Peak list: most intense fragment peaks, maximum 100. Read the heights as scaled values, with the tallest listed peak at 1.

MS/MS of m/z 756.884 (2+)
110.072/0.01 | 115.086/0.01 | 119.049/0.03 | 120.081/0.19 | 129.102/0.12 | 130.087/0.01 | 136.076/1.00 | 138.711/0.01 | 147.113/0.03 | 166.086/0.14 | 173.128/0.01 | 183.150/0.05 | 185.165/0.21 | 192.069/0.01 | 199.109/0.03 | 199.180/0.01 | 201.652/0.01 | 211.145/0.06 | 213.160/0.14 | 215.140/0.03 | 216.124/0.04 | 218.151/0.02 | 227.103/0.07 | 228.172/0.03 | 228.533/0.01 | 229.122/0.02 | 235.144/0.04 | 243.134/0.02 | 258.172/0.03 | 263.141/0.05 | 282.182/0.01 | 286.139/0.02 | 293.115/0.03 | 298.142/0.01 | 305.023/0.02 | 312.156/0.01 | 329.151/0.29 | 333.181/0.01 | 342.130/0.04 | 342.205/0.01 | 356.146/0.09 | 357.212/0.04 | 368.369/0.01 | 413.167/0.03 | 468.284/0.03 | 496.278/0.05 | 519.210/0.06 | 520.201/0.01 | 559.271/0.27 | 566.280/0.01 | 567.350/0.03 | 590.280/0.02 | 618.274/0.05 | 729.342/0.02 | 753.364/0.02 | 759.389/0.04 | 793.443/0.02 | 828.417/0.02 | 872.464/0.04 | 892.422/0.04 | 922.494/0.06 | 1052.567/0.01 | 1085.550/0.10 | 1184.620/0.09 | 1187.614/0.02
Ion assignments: 120.081 = imm(F); 136.076 = imm(Y); 166.086 = y1; 199.109 = internal EP-CO; 211.145 = b2-NH3; 227.103 = internal EP; 228.172 = b2; 235.144 = internal YV-CO; 263.141 = internal YV; 293.115 = internal EY; 329.151 = y2; 356.146 = internal PEE; 357.212 = b3; 468.284 = internal KEPL; 519.210 = internal PEEY; 566.280 = internal PLPEE; 567.350 = b5; 618.274 = internal PEEYV; 729.342 = internal PLPEEY; 793.443 = b7; 922.494 = b8; 1085.550 = b9; 1184.620 = b10
Candidate: VKEPLPEEYVYF 99%
Modified residues: none | Chemical formula: C74H105N13O21 | Monoisotopic mass: 1511.7548 Da | Matched intensity: 62% | Bonds covered: 8 of 11 | Cleavage: one end was not made by the enzyme

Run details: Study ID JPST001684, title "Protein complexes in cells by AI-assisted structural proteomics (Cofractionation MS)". This sample is of Bacillus subtilis subsp. subtilis str. 168 origin. Sample details: strain: 168. The sample was digested using trypsin. Spectrometer: Q Exactive.